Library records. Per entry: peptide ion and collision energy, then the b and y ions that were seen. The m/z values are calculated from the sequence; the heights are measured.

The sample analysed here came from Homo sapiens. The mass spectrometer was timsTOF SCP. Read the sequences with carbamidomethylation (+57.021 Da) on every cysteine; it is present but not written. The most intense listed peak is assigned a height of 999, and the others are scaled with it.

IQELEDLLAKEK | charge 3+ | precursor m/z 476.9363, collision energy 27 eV
276.155	827	y2
371.193	453	b3
404.250	905	y3
473.266	999	y8++
475.287	780	y4
529.808	921	y9++
588.372	718	y5
701.456	359	y6
728.346	328	b6
816.483	859	y7

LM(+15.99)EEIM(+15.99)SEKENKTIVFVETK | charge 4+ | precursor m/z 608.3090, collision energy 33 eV
248.160	710	y2
261.127	551	b2
377.203	327	y3
390.169	327	b3
476.271	999	y4
519.212	878	b4
623.340	728	y5
632.296	504	b5
718.411	383	y12++
722.408	915	y6
779.331	756	b6
782.933	271	y13++
798.368	504	b13++
826.449	990	y14++
835.492	327	y7
936.540	103	y8
956.508	177	y16++
1027.513	952	b17++

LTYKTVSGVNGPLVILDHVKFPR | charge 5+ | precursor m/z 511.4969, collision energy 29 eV
392.235	749	y6++
397.226	300	b7++
449.748	999	y7++
506.290	539	y8++
506.297	779	b4
547.335	410	y4
560.803	589	b11++
562.832	729	y9++
646.404	390	y5
668.909	529	y11++
783.462	360	y6
852.501	230	y15++
898.489	310	y7
1011.573	210	y8
1223.726	420	y10

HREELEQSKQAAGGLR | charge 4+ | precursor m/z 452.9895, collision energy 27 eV
276.630	293	b4++
294.167	220	b2
333.172	419	b5++
345.224	230	y3
397.693	999	b6++
402.246	800	y4
423.210	235	b3
461.723	450	b7++
473.283	622	y5
544.320	455	y6
552.253	115	b4
572.807	403	y11++
633.315	267	b10++
665.337	298	b5
668.834	256	b11++
672.379	303	y7
758.392	167	y14++
794.379	366	b6
800.474	178	y8
922.438	298	b7
1009.470	277	b8

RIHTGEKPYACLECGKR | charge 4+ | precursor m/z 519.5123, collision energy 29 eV
260.637	735	y4++
270.192	556	b2
360.235	462	y3
407.251	434	b3
411.733	603	b7++
461.715	754	y7++
497.234	226	y8++
508.299	424	b4
520.266	716	y4
565.320	528	b5
627.292	839	y10++
649.309	104	y5
657.325	519	b11++
694.363	622	b6
762.393	999	y6
822.458	245	b7

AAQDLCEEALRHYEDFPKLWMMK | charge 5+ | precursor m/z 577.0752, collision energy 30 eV
271.140	169	b3
278.153	610	y2
386.167	279	b4
409.194	339	y3
467.256	347	y7++
499.251	152	b5
540.790	999	y8++
595.273	466	y4
598.304	546	y9++
659.282	114	b6
708.357	572	y5
744.357	245	y11++
812.886	309	y12++
836.452	275	y6
890.937	351	y13++
933.505	127	y7
982.997	216	y15++
1080.573	106	y8
1101.488	262	b10
1324.643	182	y10

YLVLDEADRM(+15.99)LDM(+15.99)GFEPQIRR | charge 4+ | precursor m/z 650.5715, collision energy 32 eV
277.155	999	b2
335.211	773	y5++
376.223	603	b3
444.304	565	y3
501.778	707	y8++
572.363	264	y4
575.295	584	y9++
669.415	481	y5
689.351	443	y11++
733.377	622	b6
798.458	311	y6
799.365	622	b13++

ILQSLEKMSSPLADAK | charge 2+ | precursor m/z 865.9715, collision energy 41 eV
333.177	830	y3
355.234	999	b3
442.266	450	b4
614.351	478	y6
701.383	127	y7
788.415	647	y8
812.488	661	b7
919.455	267	y9

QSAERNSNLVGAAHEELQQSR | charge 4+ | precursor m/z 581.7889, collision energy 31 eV
287.135	270	b3
316.180	353	y5++
390.210	247	y3
444.202	110	b8++
445.222	80	y7++
513.752	247	y8++
518.268	574	y4
549.270	490	y9++
550.278	167	b10++
572.279	228	b5
584.789	425	y10++
613.300	665	y11++
614.307	406	b12++
631.352	247	y5
662.834	304	y12++
686.322	380	b6
719.376	281	y13++
760.395	999	y6
773.354	42	b7
819.913	80	y15++
887.397	254	b8
889.437	706	y7
1000.481	179	b9
1026.496	95	y8
1097.533	80	y9
1098.541	292	y20++
1099.549	129	b10
1168.571	84	y10
1225.592	38	y11
1324.660	72	y12

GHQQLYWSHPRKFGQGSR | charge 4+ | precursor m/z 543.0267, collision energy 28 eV
319.172	302	y3
323.146	322	b3
447.231	302	y4
451.205	362	b4
504.252	704	y5
516.789	550	y9++
564.289	577	b5
585.318	684	y10++
628.834	999	y11++
651.321	215	y6
721.874	597	y12++
727.352	429	b6
779.416	557	y7
803.405	402	y13++
859.947	261	y14++
913.432	201	b7

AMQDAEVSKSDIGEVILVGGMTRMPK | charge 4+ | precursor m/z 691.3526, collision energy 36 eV
244.166	999	y2
375.206	745	y3
439.223	919	y8++
488.757	658	y9++
517.208	380	b5
524.242	468	b10++
531.307	357	y4
545.299	500	y10++
632.355	285	y5
638.298	190	b12++
646.250	317	b6
715.897	523	y13++
731.330	309	b14++
744.407	254	y14++
745.319	317	b7
763.395	904	y6
800.949	531	y15++
820.417	198	y7
832.351	357	b8
877.438	642	y8
960.445	71	b9
976.507	71	y9
1059.077	531	y20++
1089.591	278	y10
1116.548	262	b22++
1123.598	270	y21++
1162.505	309	b11
1202.675	238	y11